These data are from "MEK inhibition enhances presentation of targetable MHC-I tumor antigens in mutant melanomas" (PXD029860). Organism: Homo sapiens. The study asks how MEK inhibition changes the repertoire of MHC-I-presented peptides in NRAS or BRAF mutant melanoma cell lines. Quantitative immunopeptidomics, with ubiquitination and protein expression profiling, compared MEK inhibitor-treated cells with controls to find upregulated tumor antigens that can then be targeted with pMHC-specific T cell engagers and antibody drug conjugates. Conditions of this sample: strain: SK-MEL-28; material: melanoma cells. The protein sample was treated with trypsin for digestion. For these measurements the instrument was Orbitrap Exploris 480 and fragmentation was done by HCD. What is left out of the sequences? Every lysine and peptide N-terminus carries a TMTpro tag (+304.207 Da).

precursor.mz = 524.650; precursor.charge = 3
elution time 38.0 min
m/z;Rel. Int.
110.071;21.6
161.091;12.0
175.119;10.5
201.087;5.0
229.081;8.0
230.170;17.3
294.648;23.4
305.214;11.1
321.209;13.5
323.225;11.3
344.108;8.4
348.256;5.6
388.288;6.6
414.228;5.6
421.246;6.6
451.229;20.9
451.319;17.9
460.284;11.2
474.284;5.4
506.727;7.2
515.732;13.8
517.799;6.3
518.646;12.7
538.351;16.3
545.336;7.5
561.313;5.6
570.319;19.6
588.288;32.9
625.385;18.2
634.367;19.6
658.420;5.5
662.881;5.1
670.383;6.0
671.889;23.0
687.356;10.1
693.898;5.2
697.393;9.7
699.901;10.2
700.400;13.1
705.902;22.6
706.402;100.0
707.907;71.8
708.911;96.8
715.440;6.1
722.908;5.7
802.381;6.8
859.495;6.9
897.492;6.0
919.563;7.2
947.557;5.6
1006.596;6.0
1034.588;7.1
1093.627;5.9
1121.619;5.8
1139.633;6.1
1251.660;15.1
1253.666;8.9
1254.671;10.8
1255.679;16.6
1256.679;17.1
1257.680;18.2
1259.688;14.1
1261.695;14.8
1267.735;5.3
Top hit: RTIGSGASSK (confidence 60%)
Peak assignments:
| m/z | ion |
|---|---|
| 451.32 | y1+ |
| 538.35 | y2+ |
| 625.39 | y3+ |
| 897.49 | y7+ |
| 947.56 | b7+ |
| 474.28 | b7++ |
| 1034.59 | b8+ |
| 517.80 | b8++ |
| 1121.62 | b9+ |
| 561.31 | b9++ |
| 545.34 | b2-NH3+ |
| 658.42 | b3-NH3+ |
| 715.44 | b4-NH3+ |
| 859.50 | b6-NH3+ |
| 919.56 | a7+ |
| 1006.60 | a8+ |
| 1093.63 | a9+ |
| 518.65 | prec-H2O+++ |
| 305.21 | whole tag |